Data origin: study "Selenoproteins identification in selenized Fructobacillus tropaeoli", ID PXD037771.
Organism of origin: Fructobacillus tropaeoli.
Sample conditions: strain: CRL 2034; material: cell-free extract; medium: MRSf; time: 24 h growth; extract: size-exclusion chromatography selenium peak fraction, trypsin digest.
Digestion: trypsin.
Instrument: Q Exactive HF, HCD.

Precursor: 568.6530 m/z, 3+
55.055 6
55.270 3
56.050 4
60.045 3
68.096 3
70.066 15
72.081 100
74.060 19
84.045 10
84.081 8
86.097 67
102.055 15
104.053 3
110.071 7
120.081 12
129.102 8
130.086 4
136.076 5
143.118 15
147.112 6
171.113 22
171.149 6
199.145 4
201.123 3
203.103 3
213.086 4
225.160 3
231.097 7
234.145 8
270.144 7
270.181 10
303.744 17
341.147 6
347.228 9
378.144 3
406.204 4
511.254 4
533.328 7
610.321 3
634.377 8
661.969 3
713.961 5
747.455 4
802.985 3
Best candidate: VAVVDGSVTELTSVLSK
P(correct): 0.99
Alternative assignments: none in contention
Modified residues: none
Chemical formula: C74H130N18O27
Bonds covered: 8 of 16
Protein: Glyceraldehyde-3-phosphate dehydrogenase (gapA1, A0A3F3H9C5)
Protein's organism: Fructobacillus tropaeoli
Neutral mass: 1702.937 Da
Order not shown by the fragments: V1-A2, V4-E10, S13-V14
Matched peaks: 147.112 -> y1 | 74.060 -> y1^2 | 234.145 -> y2 | 347.228 -> y3 | 533.328 -> y5 | 634.377 -> y6 | 747.455 -> y7 | 171.113 -> b2 | 270.181 -> b3 | 129.102 -> y1-H2O | 130.086 -> y1-NH3 | 610.321 -> b7-H2O | 143.118 -> a2 | 171.149 -> VV-CO internal | 199.145 -> VV internal | 201.123 -> VT internal | 203.103 -> TE-CO internal | 213.086 -> TE-H2O internal | 231.097 -> TE internal | 60.045 -> immonium S | 72.081 -> immonium V | 84.045 -> immonium E-H2O | 84.081 -> immonium K-NH3 | 86.097 -> immonium L/I | 102.055 -> immonium E